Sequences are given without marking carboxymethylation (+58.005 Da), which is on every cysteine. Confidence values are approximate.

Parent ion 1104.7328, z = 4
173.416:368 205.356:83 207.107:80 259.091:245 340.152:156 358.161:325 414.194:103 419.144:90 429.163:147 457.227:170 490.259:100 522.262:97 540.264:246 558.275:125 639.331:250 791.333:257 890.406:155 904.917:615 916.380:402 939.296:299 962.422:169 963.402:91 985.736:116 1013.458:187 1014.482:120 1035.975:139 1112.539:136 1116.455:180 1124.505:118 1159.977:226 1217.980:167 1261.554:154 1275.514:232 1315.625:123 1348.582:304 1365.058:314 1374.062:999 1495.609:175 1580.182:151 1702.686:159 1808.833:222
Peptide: EEVVTVGNSVNEGLNQPTDDSCFDPYTVSHYAVGDEWER (highly likely, 90%)
Mods: only the fixed ones; Molecular formula: C189H275N49O72S; Error: -1.4 ppm; Share of listed intensity explained: 69%; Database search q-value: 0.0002; Organism: Homo sapiens
Peak identities: 259.09 [b2]; 340.15 [b3-H2O]; 358.16 [b3]; 429.16 [PTDD internal]; 457.23 [b4]; 540.26 [b5-H2O]; 558.28 [b5]; 639.33 [b6-H2O]; 791.33 [y6]; 890.41 [y7]; 904.92 [y15(2+)]; 916.38 [y23(3+)]; 962.42 [y16(2+)]; 1035.98 [y17(2+)]; 1116.46 [y18(2+)]; 1124.51 [y9]; 1159.98 [y19(2+)]; 1261.55 [y10]; 1348.58 [y11]; 1365.06 [y23-H2O(2+)]; 1374.06 [y23(2+)]; 1580.18 [y27(2+)]; 1808.83 [y15]

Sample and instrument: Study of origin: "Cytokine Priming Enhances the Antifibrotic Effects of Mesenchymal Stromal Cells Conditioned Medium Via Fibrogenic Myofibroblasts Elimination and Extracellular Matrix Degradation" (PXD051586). The origin of the sample is Homo sapiens. The sample: strain: adipose-derived mesenchymal stromal cells; material: conditioned medium; treatment: none (resting); extract: proteins retained on 3 kDa filter. The proteins underwent trypsin digestion. MS instrument: Orbitrap Fusion.